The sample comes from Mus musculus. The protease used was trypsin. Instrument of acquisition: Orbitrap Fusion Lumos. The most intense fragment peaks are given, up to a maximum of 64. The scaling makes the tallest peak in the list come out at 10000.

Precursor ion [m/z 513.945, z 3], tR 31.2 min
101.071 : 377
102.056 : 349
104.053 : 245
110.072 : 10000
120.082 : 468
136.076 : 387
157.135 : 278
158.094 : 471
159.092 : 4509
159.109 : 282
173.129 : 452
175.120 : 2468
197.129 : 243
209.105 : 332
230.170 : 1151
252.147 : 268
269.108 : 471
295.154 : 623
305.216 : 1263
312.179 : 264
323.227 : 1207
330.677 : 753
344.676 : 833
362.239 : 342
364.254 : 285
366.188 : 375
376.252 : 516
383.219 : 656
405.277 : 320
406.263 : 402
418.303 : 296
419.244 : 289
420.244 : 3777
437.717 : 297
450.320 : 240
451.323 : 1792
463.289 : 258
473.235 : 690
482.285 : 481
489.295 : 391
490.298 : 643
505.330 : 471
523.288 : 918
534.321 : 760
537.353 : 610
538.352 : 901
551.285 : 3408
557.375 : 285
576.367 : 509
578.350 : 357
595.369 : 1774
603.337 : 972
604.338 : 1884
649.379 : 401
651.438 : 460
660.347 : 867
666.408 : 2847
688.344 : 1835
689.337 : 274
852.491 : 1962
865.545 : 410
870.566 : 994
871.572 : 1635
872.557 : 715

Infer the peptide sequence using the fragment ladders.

The precursor at m/z 513.945, charge 3+, has a neutral mass of 1538.813 Da.

y ladder from the C-terminus, baseline water + proton = 19.018:
y1 175.120: +156.102 = R
y2 312.179: +137.059 = H
y3 383.219: +71.040 = A
y4 482.285: +99.066 = V
y5 595.369: +113.084 = L/I
y6 666.408: +71.039 = A
y7 852.491: +186.083 = W
Remaining mass between the last y ion and MH+: 687.33 = an unread stretch

For the b series, read from the N-terminus and start from a proton (1.007):
b1 420.244: +419.237 = D with the terminal +304.21
b2 551.285: +131.041 = M
b3 688.344: +137.059 = H

Record: peptide [TMTpro]-DMHWALVAHR, matched; mass 1538.810 Da, calculated. Caveat: nothing in these steps tells L from I.

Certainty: 99%
Peaks accounted for:
m/z 104.053: imm(M)
m/z 110.072: imm(H)
m/z 158.094: y1-NH3
m/z 159.092: imm(W)
m/z 175.120: y1
m/z 209.105: internal-AH
m/z 269.108: internal-MH
m/z 295.154: y2-NH3
m/z 305.216: tag ion
m/z 312.179: y2
m/z 344.676: b3²⁺
m/z 366.188: y3-NH3
m/z 383.219: y3
m/z 420.244: b1
m/z 437.717: b4²⁺
m/z 473.235: b5²⁺
m/z 482.285: y4
m/z 523.288: a2
m/z 551.285: b2
m/z 578.350: y5-NH3
m/z 595.369: y5
m/z 649.379: y6-NH3
m/z 660.347: a3
m/z 666.408: y6
m/z 688.344: b3
m/z 852.491: y7